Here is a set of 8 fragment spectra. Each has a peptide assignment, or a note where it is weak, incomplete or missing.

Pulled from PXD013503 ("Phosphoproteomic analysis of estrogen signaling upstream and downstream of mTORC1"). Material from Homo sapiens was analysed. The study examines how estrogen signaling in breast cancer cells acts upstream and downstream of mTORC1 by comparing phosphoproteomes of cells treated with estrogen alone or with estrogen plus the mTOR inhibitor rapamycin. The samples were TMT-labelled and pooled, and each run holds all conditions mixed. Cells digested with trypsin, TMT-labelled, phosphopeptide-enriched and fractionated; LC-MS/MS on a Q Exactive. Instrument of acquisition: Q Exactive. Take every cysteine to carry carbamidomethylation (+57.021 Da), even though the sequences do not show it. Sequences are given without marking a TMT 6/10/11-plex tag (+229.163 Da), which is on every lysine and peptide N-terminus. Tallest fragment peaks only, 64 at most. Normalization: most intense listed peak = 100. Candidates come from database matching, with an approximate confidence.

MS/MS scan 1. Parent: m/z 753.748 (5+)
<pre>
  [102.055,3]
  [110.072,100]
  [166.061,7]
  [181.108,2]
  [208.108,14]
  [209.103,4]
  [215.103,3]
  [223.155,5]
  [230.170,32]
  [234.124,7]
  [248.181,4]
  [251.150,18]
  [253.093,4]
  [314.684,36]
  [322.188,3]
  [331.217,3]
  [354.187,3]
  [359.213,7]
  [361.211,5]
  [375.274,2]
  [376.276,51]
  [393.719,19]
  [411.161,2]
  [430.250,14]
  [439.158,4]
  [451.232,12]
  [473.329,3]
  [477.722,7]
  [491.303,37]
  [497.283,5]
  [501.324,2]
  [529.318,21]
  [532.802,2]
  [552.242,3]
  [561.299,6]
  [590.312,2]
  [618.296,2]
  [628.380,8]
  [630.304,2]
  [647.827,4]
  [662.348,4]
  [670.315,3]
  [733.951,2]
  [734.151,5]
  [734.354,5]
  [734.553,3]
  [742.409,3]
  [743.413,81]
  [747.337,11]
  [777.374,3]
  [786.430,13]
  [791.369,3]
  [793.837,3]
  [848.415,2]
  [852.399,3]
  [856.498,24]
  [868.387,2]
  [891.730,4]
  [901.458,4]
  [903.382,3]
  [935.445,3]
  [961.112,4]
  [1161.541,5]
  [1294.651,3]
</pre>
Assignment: unidentified

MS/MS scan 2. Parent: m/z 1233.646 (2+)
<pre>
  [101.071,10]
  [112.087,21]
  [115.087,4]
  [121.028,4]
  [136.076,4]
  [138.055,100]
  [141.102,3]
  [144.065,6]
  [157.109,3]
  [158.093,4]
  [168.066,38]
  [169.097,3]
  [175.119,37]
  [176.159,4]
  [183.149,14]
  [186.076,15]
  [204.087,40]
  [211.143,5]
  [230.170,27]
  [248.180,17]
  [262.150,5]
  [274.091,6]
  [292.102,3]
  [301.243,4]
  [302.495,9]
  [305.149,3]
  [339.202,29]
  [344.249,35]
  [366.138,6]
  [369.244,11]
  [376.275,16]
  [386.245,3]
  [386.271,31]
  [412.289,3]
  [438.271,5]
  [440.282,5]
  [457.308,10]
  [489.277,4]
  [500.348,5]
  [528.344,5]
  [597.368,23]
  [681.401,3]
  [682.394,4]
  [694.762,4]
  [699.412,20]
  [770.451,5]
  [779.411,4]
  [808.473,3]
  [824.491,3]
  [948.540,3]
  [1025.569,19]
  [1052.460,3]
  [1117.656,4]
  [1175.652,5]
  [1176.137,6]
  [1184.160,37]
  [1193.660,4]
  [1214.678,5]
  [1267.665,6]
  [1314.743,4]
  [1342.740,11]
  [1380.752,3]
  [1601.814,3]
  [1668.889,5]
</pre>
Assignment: not identified

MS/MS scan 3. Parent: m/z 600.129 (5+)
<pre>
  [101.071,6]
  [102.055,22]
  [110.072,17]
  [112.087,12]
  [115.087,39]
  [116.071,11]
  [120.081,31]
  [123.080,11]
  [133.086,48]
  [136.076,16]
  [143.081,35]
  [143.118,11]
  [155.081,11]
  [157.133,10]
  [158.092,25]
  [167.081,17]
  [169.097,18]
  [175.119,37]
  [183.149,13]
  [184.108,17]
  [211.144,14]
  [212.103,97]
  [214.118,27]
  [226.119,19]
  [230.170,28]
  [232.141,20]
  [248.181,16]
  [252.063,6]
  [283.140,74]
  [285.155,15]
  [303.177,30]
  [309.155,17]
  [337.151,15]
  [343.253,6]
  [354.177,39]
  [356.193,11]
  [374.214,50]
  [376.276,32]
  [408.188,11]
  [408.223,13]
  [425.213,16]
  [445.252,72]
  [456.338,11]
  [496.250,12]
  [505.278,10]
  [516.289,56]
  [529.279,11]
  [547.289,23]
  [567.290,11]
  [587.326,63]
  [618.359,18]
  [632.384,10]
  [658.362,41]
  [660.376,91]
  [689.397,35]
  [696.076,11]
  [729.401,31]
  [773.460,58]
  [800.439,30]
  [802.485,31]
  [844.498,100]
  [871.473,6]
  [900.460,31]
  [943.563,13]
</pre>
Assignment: ETSLLAVPGALS[Phospho]PLAIPNAAAAAAAAAAGR as its M+1 isotope
Posterior probability: 0.99
Calculated mass: 2994.6106 Da | Matched intensity: 72% | Residues whose order the peaks leave open: E1-S3, P8-A19
Annotation: 102.06 imm(E) | 112.09 imm(R-NH3) | 115.09 internal AA-CO | 143.08 internal AA | 155.08 internal PG | 158.09 y1-NH3 | 175.12 y1 | 183.15 internal PL-CO | 184.11 internal PN-CO | 211.14 internal PL | 212.10 internal PN | 214.12 internal AAA | 226.12 internal PGA | 230.17 intact tag | 232.14 y2 | 283.14 internal PNA | 285.16 internal AAAA | 303.18 y3 | 354.18 internal PNAA | 374.21 y4 | 425.21 internal PNAAA | 445.25 y5 | 496.25 internal PNAAAA | 516.29 y6 | 529.28 b3-H2O | 547.29 b3 | 587.33 y7 | 632.38 a4 | 658.36 y8 | 660.38 b4 | 729.40 y9 | 773.46 b5 | 800.44 y10 | 844.50 b6 | 871.47 y11 | 943.56 b7

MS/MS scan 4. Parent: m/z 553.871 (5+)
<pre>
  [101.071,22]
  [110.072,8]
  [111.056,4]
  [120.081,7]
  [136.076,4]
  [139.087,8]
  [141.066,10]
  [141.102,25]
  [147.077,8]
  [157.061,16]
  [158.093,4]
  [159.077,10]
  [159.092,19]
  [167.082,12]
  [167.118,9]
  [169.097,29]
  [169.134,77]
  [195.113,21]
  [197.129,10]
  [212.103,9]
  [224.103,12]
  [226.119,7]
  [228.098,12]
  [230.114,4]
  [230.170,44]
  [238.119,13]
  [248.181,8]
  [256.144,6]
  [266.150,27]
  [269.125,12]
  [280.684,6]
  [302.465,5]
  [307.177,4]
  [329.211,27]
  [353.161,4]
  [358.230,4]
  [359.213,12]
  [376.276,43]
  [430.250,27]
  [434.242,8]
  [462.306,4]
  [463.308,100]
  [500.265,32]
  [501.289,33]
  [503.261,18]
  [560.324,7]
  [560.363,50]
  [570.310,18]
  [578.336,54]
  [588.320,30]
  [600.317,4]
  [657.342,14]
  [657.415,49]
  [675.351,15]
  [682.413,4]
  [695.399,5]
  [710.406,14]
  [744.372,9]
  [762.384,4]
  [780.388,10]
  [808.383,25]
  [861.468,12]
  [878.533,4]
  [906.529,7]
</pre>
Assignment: unknown

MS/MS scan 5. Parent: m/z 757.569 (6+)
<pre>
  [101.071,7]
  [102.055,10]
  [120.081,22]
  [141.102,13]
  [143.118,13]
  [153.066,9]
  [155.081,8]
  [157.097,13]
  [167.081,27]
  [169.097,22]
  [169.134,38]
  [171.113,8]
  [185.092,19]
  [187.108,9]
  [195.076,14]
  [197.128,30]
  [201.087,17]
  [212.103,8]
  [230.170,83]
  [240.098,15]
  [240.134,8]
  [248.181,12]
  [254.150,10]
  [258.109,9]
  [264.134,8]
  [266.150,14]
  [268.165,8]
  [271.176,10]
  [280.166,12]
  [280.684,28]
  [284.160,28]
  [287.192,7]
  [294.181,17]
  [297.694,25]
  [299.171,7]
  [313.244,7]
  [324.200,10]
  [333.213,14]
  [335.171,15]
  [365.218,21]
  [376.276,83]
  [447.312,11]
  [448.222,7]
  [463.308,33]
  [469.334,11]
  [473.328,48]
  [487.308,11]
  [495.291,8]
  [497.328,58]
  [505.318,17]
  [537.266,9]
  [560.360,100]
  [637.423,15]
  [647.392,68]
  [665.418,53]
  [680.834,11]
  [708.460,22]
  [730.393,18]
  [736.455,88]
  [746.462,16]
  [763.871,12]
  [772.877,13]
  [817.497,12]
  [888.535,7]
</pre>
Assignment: not identified

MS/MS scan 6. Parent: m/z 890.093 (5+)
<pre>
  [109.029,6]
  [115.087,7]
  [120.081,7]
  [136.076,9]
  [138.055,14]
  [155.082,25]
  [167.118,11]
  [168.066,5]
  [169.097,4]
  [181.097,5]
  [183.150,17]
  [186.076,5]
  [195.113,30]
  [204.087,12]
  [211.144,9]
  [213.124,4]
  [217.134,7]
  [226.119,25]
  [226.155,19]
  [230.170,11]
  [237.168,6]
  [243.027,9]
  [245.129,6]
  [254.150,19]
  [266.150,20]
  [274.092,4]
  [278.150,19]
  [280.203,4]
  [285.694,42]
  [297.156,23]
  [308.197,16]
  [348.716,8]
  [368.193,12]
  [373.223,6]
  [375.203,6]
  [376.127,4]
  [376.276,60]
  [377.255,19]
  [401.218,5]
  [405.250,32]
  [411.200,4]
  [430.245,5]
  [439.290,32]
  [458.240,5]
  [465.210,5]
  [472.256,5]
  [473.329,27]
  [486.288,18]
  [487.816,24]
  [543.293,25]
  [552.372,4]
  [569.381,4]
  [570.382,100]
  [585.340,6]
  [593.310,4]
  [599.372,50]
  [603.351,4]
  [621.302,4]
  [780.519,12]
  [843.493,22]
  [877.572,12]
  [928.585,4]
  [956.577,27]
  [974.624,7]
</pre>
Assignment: no reliable match

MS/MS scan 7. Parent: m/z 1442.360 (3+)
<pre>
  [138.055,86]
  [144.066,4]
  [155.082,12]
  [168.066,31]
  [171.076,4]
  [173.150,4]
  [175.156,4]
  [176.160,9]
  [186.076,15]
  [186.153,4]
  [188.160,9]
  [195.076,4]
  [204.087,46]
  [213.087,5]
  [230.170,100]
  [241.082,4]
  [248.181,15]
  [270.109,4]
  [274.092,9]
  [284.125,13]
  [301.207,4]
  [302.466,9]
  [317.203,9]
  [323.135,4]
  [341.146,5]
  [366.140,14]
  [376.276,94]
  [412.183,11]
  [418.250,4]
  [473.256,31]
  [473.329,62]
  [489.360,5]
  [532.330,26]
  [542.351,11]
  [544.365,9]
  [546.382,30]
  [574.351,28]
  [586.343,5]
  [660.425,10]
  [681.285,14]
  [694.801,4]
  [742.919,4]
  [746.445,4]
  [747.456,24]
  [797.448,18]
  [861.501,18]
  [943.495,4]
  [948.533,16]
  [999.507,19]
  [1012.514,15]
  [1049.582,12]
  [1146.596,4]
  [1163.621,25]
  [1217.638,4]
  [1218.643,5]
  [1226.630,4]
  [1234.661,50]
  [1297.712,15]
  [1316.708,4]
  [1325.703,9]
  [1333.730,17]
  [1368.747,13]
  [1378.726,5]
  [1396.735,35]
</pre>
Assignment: no reliable match

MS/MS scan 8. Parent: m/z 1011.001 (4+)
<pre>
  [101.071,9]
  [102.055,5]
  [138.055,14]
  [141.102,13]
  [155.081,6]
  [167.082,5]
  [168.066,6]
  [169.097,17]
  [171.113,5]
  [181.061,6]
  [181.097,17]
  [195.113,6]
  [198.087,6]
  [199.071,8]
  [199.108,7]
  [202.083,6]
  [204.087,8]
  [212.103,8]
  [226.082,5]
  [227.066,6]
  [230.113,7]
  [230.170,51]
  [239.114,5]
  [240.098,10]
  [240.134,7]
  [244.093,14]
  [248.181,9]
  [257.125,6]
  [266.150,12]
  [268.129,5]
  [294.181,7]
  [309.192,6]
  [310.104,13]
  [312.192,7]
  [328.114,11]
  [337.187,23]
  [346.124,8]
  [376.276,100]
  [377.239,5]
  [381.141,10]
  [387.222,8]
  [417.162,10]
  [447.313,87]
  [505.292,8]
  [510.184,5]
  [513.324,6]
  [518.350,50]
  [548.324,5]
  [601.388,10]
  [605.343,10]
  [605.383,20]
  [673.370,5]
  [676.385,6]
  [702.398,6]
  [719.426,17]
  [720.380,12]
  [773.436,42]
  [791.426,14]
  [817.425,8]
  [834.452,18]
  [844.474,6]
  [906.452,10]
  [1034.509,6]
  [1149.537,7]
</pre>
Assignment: no reliable match